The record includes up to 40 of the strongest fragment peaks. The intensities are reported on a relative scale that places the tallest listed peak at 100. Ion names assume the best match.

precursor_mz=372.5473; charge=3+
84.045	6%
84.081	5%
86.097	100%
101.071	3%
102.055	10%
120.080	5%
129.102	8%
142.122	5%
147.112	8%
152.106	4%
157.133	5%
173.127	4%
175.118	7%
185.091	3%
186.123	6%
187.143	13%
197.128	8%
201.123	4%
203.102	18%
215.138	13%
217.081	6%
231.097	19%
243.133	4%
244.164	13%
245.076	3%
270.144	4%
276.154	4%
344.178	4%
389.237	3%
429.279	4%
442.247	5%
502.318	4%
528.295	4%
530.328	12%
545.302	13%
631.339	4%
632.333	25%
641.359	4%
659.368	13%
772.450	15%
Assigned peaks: y1 +K = 147.112, y2 +P = 244.164, y3 +K(+57.02) = 429.279, y4 +T = 530.328, y5 +E = 659.368, y6 +L = 772.450, b2 +LT = 215.138, b3 +E = 344.178, y1-H2O = 129.102, y5-H2O = 641.359, y7-H2O 2+ = 442.247, b2-H2O = 197.128, a2 = 187.143, int. TE-CO = 203.102, int. TE = 231.097, int. EL = 243.133, Imm-E-H2O = 84.045, Imm-K-NH3 = 84.081, Imm-L/I = 86.097, Imm-E = 102.055
Possible peptides: {"LTELETK(+57.02)PK": 0.90}
Formula: C49H86N12O17
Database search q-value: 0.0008

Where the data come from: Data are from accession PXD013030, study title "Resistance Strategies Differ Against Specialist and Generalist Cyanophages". Recorded for this sample: organism: Synechococcus; treatment: cyanophage infection. Protease: trypsin. Measured on Q Exactive (HCD).